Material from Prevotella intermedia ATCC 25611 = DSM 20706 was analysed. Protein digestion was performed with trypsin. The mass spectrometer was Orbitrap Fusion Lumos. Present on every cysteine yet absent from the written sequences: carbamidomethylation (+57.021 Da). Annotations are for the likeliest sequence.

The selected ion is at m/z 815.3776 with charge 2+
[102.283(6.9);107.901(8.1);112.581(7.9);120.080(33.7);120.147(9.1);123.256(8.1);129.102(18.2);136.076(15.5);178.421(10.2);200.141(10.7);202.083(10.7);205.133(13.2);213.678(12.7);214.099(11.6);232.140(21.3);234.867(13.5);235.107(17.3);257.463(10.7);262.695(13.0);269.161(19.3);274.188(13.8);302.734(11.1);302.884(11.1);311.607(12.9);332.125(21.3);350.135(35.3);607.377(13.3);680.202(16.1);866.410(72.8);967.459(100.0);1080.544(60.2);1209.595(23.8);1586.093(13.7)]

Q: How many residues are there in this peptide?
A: 14 residues.

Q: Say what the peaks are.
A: 232.140 (y2 +GR), 866.410 (y7), 967.459 (y8 +T), 1080.544 (y9 +L), 1209.595 (y10 +E), 235.107 (b2 +FS), 350.135 (b3 +D), 332.125 (b3-H2O), 120.080 (Imm-F), 136.076 (Imm-Y)

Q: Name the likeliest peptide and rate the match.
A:
1) FSDAELTSYQQQGR - firm, 99%

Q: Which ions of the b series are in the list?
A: b2 and b3.

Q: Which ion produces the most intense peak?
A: The ion observed at m/z 967.459 is y8. It represents the last 8 residues (TSYQQQGR), charge 1+.